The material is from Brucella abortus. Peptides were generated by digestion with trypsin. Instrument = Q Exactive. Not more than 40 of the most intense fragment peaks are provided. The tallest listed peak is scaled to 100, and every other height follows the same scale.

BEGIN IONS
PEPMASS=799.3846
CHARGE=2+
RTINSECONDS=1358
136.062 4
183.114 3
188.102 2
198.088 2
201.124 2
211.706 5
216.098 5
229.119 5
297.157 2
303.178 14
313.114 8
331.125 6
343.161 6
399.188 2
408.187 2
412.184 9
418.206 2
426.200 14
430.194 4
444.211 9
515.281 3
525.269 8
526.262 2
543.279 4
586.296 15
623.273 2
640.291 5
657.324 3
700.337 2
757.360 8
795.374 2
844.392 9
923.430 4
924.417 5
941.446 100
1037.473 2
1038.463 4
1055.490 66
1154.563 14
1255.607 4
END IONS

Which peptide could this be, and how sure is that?
IDNTVNPSGNPADRQ
Confidence: 0.99

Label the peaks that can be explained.
188.102 int NT-CO, 198.088 int NT-H2O, 201.124 a2, 216.098 int NT, 229.119 b2, 303.178 y2, 313.114 int DNT-H2O, 331.125 int DNT, 343.161 b3, 418.206 y3, 426.200 b4-H2O, 430.194 int DNTV, 444.211 b4, 515.281 a5, 525.269 b5-H2O, 543.279 b5, 586.296 y5, 640.291 b6-NH3, 657.324 b6, 700.337 y6, 757.360 y7, 844.392 y8, 923.430 y9-H2O, 924.417 y9-NH3, 941.446 y9, 1037.473 y10-H2O, 1038.463 y10-NH3, 1055.490 y10, 1154.563 y11, 1255.607 y12

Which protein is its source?
Uncharacterized protein (BruAb1_1095, Q57D48), residues 368 to 382.

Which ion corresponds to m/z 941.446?
Ion y9 is the peak at m/z 941.446: the last 9 residues (PSGNPADRQ), charge 1+.

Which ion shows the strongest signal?
The ion y9 accounts for m/z 941.446: the last 9 residues (PSGNPADRQ), charge 1+.

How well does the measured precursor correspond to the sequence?
The calculated m/z equals 799.3819; accordingly, the error equals +3.4 ppm.